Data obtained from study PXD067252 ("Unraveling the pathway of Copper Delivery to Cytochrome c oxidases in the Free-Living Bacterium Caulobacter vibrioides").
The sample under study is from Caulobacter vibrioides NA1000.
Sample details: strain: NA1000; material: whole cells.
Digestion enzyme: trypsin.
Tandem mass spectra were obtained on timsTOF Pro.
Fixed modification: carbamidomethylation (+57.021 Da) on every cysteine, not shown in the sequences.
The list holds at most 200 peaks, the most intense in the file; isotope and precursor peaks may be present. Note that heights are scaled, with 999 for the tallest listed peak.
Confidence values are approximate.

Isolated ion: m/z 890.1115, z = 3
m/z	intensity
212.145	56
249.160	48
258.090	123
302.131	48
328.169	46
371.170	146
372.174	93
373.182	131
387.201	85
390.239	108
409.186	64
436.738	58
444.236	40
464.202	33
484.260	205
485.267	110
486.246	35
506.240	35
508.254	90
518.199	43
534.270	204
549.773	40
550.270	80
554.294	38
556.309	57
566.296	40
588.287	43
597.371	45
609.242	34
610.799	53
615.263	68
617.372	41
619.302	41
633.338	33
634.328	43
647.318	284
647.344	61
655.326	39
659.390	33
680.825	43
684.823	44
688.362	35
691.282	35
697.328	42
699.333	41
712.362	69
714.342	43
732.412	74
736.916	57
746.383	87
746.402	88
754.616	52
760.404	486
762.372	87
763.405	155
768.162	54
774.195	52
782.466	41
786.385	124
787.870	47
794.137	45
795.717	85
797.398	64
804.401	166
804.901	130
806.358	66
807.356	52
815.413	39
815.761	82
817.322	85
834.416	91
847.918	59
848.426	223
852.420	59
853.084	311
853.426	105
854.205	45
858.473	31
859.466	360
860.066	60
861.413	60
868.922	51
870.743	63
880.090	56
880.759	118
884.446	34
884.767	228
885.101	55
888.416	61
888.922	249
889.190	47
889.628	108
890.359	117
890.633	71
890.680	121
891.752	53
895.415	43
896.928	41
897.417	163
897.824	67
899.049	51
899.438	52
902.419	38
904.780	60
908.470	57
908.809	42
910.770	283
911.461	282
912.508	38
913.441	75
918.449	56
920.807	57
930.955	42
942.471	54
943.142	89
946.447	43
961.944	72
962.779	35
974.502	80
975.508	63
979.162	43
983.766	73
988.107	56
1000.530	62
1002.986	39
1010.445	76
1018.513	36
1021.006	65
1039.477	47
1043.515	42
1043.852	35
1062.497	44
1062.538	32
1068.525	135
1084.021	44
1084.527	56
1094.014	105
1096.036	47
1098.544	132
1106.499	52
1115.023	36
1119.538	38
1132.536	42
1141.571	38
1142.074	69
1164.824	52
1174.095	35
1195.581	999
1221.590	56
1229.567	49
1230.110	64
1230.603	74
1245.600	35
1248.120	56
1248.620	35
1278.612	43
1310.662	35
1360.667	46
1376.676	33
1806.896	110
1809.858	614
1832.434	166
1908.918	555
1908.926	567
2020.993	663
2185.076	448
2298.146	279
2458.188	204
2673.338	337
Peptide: LPCLYLVDSGGANLPHQAEVFPDR
Confidence: very strong, 99%
Calculated monoisotopic mass: 2667.3115 Da
Share of listed intensity explained: 40%
Bond coverage: 17 of 23
Protein: Methylcrotonyl-CoA carboxylase carboxyl transferase subunit (CCNA_02252, A0A0H3CBL1)
Location: 137-160
Protein's organism: Caulobacter vibrioides
Residues the ladder does not order: G10-N13, H16-Q17, P22-R24
Matched peaks: y10 (1195.581); y17 (1809.858); y18 (1908.918); b6 (760.404); y20 (2185.076); b7 (859.466); b5 (647.318); y21 (2298.146); b4 (484.260); y4 (534.270); y22 (2458.188); y15^2 (804.401); b3 (371.170); y9 (1098.544); y6-17^2 (373.182); y15^2 13C (804.901); internal PC (258.090); b4 13C (485.267); internal LYL (390.239); y6 (762.372); y3 (387.201); b8 (974.502); internal CLYL (550.270); a6 (732.412); b21^2 13C (1142.074); b8 13C (975.508); y16^2 (847.918); y23^3 (852.420); y20-18^2 13C (1084.527); b17^2 (918.449); b13 (1360.667); y20-18^2 (1084.021); y18-17^2 (946.447); b9-18 (1043.515); y17-17^2 (896.928); y9^2 (549.773); y7-18 (815.413); y19-17^2 (1002.986); b21^2 (1141.571); b19^2 (1018.513); p-17^3 (884.446); y5 (633.338)